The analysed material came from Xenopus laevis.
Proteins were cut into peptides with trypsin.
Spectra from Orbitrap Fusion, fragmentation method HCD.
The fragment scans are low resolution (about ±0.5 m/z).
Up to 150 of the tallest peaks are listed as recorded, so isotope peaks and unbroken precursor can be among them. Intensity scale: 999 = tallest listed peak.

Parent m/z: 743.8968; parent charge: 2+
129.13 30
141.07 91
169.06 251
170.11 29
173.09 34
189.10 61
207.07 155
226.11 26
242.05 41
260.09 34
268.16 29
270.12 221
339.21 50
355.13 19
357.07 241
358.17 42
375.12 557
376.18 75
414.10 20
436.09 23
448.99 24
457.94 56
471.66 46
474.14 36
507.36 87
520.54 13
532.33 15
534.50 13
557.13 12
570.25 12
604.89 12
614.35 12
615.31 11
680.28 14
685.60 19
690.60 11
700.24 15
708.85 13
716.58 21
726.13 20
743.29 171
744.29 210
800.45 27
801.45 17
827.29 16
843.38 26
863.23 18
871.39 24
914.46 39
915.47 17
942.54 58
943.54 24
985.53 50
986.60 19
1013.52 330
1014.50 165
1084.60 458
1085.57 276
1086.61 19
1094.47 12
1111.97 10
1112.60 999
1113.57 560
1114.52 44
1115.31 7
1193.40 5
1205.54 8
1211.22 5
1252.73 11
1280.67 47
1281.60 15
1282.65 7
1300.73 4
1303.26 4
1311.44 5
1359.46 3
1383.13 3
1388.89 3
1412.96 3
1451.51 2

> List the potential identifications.
VSVQRTEAAAVPATS 0.99

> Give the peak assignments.
1112.60: b11; 1113.57: b11+i; 375.12: y4; 1084.60: a11; 1013.52: b10; 169.06: b2-H2O; 357.07: y4-H2O; 1014.50: b10+i; 207.07: y2; 507.36: b10^2; 376.18: y4+i; 189.10: y2-H2O; 942.54: b9; 985.53: a10; 1280.67: b13; 914.46: a9; 474.14: y5; 260.09: y3-H2O; 268.16: b3-H2O; 800.45: b7; 843.38: a8; 943.54: b9+i; 871.39: b8; 801.45: b7+i; 1281.60: b13+i

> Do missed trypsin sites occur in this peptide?
1, on the C-terminal side of R5.